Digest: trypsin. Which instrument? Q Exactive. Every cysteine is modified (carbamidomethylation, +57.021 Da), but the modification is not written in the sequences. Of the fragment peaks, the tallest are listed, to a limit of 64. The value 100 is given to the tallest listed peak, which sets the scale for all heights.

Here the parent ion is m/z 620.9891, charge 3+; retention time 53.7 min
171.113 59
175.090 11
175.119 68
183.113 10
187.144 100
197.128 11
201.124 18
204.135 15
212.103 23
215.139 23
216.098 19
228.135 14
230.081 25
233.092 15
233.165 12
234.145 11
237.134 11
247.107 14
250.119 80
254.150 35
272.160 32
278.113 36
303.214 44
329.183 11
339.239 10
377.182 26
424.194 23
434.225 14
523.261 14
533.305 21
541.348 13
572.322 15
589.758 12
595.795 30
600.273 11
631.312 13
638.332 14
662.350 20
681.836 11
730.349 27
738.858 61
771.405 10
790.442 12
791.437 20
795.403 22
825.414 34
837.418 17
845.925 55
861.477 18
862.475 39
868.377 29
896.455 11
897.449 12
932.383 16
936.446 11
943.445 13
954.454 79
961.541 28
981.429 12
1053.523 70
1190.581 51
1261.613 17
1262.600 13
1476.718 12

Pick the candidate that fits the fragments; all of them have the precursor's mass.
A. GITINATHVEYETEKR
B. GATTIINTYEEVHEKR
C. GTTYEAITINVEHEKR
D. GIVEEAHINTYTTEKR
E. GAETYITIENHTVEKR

A. Looking at matched b and y ions, we get 16 for A, 4 for B, 2 for C, 5 for D and 2 for E.

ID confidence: 0.98
Matched peaks: 175.12 y1, 303.21 y2, 533.31 y4, 662.35 y5, 825.41 y6, 954.45 y7, 1053.52 y8, 1190.58 y9, 595.80 y9 2+, 681.84 y11 2+, 1476.72 y12, 738.86 y12 2+, 795.40 y13 2+, 845.93 y14 2+, 171.11 b2, 272.16 b3, 936.45 y7-H2O, 730.35 y12-NH3 2+, 837.42 y14-NH3 2+, 254.15 b3-H2O, 187.14 internal-IT-CO, 197.13 internal-IT-H2O, 215.14 internal-IT, 228.14 internal-IN, 237.13 internal-HV, 329.18 internal-TIN, 424.19 internal-NATH